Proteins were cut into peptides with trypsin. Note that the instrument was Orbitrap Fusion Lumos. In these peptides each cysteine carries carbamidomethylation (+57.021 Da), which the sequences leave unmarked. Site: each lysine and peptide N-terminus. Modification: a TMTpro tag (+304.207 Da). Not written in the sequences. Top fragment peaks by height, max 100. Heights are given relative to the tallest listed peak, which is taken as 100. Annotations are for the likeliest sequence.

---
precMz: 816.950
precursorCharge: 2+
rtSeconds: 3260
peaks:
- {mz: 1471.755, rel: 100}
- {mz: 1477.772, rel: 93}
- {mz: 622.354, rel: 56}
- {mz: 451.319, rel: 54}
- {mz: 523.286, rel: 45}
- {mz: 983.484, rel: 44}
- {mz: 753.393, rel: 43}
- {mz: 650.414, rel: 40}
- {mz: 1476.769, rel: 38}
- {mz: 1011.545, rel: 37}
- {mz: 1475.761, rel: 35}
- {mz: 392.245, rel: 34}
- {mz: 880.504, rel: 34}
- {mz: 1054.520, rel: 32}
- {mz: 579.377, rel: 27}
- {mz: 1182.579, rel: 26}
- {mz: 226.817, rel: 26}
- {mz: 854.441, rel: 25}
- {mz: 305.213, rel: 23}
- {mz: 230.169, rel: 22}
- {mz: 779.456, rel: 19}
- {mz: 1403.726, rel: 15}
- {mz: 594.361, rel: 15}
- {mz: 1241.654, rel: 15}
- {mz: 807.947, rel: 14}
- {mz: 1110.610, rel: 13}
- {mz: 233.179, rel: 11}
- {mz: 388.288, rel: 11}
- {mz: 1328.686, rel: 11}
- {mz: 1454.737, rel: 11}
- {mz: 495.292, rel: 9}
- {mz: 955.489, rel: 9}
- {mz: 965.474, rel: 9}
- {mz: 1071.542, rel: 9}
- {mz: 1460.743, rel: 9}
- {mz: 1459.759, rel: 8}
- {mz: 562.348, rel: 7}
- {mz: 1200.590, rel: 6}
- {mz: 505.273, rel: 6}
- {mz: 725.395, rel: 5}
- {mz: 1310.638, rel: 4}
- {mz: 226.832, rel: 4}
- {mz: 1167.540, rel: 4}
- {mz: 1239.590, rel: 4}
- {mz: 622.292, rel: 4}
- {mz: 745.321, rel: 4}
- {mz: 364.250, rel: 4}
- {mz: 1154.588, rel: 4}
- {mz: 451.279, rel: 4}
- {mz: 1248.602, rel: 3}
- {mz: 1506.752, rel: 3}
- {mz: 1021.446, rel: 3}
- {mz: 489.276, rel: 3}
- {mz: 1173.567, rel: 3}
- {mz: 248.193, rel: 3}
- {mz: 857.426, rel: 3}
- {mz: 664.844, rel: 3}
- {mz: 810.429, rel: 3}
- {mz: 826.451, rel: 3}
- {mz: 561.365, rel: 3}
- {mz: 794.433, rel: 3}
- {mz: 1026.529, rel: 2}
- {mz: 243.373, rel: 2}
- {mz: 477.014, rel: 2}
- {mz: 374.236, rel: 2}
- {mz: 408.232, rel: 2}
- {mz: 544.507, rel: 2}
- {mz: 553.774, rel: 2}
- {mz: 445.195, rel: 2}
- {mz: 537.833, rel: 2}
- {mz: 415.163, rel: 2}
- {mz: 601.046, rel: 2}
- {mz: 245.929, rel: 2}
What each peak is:
ion	m/z
y1 +K	451.319
y2 +Q	579.377
y3 +A	650.414
y4 +E	779.456
y5 +T	880.504
y6 +M	1011.545
y7 +V	1110.610
y8 +M	1241.654
b1 +S	392.245
b2 +M	523.286
b3 +V	622.354
b4 +M	753.393
b5 +T	854.441
b6 +E	983.484
b7 +A	1054.520
b8 +Q	1182.579
y2-H2O	561.365
y2-NH3	562.348
b2-H2O	505.273
b6-H2O	965.474
a1	364.250
a2	495.292
a3	594.361
a4	725.395
a5	826.451
a6	955.489
a7	1026.529
a8	1154.588
p-H2O++	807.947
cleaved tag	305.213
Best candidate: SMVMTEAQK, high, 99%
Modified residues: only the fixed ones; Chemical formula: C57[13C]14H123N13[15N]4O21S2; Explained intensity: 57%; Measured neutral mass: 1631.885 Da; Order not shown by the fragments: none